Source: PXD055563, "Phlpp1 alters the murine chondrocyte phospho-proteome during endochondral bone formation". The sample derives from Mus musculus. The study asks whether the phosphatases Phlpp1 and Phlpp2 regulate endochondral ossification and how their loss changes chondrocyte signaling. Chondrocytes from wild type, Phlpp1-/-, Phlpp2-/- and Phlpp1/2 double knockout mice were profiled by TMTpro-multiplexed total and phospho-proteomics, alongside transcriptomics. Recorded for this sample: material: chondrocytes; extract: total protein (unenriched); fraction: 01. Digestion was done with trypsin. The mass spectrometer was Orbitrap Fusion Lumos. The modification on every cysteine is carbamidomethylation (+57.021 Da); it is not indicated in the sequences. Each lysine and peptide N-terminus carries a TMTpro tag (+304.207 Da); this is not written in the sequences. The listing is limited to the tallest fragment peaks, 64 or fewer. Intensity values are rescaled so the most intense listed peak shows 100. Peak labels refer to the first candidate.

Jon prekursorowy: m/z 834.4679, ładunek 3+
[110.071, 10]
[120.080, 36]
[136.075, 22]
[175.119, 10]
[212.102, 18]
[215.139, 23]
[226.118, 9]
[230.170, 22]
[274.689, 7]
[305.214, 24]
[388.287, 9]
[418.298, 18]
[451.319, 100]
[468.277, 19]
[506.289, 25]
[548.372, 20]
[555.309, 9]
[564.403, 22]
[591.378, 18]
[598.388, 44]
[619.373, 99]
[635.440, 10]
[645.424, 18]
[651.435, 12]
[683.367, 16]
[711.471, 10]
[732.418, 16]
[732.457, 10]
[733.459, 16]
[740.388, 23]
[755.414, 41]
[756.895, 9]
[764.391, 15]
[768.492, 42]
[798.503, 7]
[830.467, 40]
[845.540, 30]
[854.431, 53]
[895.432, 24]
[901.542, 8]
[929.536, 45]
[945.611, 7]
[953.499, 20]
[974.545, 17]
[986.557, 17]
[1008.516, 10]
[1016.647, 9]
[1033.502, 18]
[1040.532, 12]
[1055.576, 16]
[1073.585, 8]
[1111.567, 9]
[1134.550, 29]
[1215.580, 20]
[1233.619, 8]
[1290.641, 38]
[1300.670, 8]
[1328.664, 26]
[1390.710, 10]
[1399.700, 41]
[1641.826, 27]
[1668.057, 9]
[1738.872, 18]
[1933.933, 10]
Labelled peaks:
* 451.319 = y1 +K
* 598.388 = y2 +F
* 711.471 = y3 +L
* 768.492 = y4 +G
* 1055.576 = y17^2
* 506.289 = b2 +SN
* 619.373 = b3 +L
* 830.467 = b5 +PN
* 929.536 = b6 +V
* 986.557 = b7 +G
* 1073.585 = b8 +S
* 591.378 = a3
* 901.542 = a6
* 120.080 = Imm-F
* 305.214 = tag ion
Rank 1: SNLPNVGSVDADFLGLFK - near certain, 99%
Calculated monoisotopic mass: 2500.3823 Da
Explained intensity: 38%
Bond coverage: 11 of 17
Protein match: Crystallin beta-gamma domain containing 1 (Crybg1, A0A0G2JG52)
Precursor neutral mass: 2500.382 Da
Order not shown by the fragments: P4-N5, V9-L14